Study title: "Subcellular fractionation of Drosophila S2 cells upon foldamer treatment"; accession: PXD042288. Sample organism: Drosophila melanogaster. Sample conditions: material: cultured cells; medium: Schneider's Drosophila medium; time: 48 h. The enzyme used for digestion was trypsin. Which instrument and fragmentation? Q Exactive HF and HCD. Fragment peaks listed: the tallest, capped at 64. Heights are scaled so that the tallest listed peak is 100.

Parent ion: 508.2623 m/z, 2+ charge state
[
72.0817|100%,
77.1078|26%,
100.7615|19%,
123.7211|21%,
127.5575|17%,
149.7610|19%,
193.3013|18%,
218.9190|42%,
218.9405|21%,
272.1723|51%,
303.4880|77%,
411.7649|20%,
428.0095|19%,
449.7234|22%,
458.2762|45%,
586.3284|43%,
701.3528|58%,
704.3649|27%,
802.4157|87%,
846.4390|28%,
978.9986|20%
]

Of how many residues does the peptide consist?
The peptide is 9 residues long.

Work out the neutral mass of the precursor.
The neutral mass is 1014.510 Da, from (m/z − 1.00728) × 2.

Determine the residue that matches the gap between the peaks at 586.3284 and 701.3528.
The separation is 115.0244, consistent with aspartate (D) at residue mass 115.0269.

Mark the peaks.
272.17: y2 +PR; 458.28: y4 +SV; 586.33: y5 +Q; 701.35: y6 +D; 802.42: y7 +T; 449.72: y8-H2O²⁺; 72.08: imm(V)

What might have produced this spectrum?
VNTDQSVPR, very high

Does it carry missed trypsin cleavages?
Zero.

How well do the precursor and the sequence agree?
Referenced to the computed m/z of 508.2620, the error is +0.6 ppm.